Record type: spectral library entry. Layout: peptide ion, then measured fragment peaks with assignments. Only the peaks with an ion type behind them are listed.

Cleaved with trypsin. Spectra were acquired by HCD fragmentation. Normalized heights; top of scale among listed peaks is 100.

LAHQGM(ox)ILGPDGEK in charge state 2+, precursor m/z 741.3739
147.112[15] = y1
304.177[11] = b3-H2O
322.187[80] = b3
333.178[73] = y3
450.245[20] = b4
602.274[100] = y6
649.312[70] = y12 2+
684.826[14] = y13 2+
709.379[45] = precursor-CH4SO 2+
709.878[45] = precursor-CH4SO 2+ isotope
816.467[15] = b8-CH4SO
968.507[55] = y10-CH4SO
1032.504[54] = y10
1143.551[20] = y11-NH3
Certainty: 99%

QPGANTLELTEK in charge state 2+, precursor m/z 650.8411
147.112[23] = y1
155.081[2] = PG internal
187.143[2] = TL-CO internal
197.128[3] = TL-H2O internal
198.087[3] = NT-H2O internal
203.102[3] = TE-CO internal
208.108[23] = b2-H2O
209.092[50] = b2-NH3
215.139[5] = TL internal
216.098[4] = NT internal
231.098[3] = TE internal
243.109[9] = GAN internal
243.132[3] = LE internal
258.144[23] = y2-H2O
266.113[10] = b3-NH3
276.155[23] = y2
337.150[16] = b4-NH3
377.203[41] = y3
441.212[3] = PGANT internal
450.214[2] = b5-H2O
451.194[4] = b5-NH3
458.225[4] = NTLE internal
465.253[5] = y8-H2O 2+
465.748[8] = y8-NH3 2+
490.287[37] = y4
529.281[3] = y10-H2O 2+
529.778[3] = y10-NH3 2+
551.256[4] = b6-H2O
552.243[12] = b6-NH3
586.814[4] = y11 2+
601.320[4] = y5-H2O
619.328[39] = y5
641.834[100] = precursor-H2O 2+
664.341[4] = b7-H2O
732.416[25] = y6
793.383[36] = b8-H2O
815.451[3] = y7-H2O
833.462[31] = y7
906.464[18] = b9-H2O
929.489[5] = y8-H2O
930.483[24] = y8-NH3
947.502[21] = y8
1007.522[10] = b10-H2O
1057.555[3] = y10-H2O
1058.538[9] = y10-NH3
1075.565[25] = y10
1136.559[15] = b11-H2O
1154.569[3] = b11
Certainty: 99%

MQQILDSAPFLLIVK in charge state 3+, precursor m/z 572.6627
147.113[21] = y1
260.107[19] = b2
358.212[78] = PFL internal
359.262[11] = y3
388.165[61] = b3
415.280[73] = y7 2+
470.262[33] = QILD internal
471.297[62] = PFLL internal
501.246[65] = b4
584.382[21] = PFLLI internal
732.507[18] = y6
829.554[100] = y7
Certainty: 99%

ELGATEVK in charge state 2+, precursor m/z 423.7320
147.113[19] = y1
155.081[2] = AT-H2O internal
173.092[1] = AT internal
203.102[3] = TE-CO internal
212.103[7] = GAT-H2O internal
213.086[4] = TE-H2O internal
215.139[55] = a2
225.123[33] = b2-H2O
228.170[3] = y2-H2O
230.113[7] = GAT internal
231.097[13] = TE internal
242.150[3] = LGA internal
243.134[6] = b2
246.181[41] = y2
265.153[2] = y5-H2O 2+
282.145[8] = b3-H2O
284.123[1] = ATE-H2O internal
293.663[13] = y6-H2O 2+
302.134[1] = ATE internal
330.167[3] = TEV internal
353.181[4] = b4-H2O
357.213[13] = y3-H2O
359.156[18] = GATE internal
375.224[7] = y3
401.202[1] = ATEV internal
454.230[3] = b5-H2O
476.271[50] = y4
529.294[1] = y5-H2O
547.310[11] = y5
586.319[10] = y6-H2O
604.329[100] = y6
717.416[4] = y7
Certainty: 99%